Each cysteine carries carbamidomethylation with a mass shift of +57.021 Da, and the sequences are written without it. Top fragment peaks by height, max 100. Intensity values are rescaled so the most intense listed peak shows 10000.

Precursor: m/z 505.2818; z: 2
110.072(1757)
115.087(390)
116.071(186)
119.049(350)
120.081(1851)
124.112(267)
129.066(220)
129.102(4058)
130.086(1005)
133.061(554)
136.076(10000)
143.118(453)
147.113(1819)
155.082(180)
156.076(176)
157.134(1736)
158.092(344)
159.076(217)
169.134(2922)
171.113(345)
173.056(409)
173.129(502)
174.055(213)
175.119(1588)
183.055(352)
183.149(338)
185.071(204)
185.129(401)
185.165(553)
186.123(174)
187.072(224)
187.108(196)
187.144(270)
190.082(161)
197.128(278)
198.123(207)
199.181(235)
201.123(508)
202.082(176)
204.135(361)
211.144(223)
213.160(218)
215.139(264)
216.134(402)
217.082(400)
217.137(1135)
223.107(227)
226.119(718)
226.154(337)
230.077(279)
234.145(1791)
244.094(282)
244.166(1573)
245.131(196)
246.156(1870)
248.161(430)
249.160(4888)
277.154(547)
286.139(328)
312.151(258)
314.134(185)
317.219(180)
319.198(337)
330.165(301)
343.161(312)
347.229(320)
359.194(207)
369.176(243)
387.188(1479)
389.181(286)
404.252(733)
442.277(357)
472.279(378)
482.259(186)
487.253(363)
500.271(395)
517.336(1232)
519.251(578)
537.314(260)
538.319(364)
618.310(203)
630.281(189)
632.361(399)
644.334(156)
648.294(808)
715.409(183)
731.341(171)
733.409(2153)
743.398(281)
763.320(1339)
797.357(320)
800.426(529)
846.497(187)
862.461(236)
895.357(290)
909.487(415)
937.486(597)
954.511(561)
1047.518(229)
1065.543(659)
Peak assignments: 147.11 (y1), 234.15 (y2), 347.23 (y3), 404.25 (y4), 517.34 (y5), 632.36 (y6), 733.41 (y7), 846.50 (y8), 277.15 (b2), 129.10 (y1-H2O), 130.09 (y1-NH3), 216.13 (y2-H2O), 249.16 (a2), 286.14 (int. DLG), 330.17 (int. ITD), 387.19 (int. TDLG), 136.08 (Y immonium)
Top candidate: YITDLGISK [99%]
PTMs: none
Theoretical neutral mass: 1008.5492 Da
Precursor error: -0.1 ppm
Matched intensity: 44%
Cleavages seen: 8 of 8
Stretches of unproven order: none

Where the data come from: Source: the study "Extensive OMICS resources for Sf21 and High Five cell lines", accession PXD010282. The study covers Spodoptera frugiperda and Trichoplusia ni. The sample: strain: Sf21; material: cells; extract: tryptic peptides, high pH reversed-phase prefractionated; method: MaxQuant Andromeda peak list, HCD FTMS. Protease: trypsin. Processing: isotope clusters collapsed and converted to charge 1; other peaks left as measured.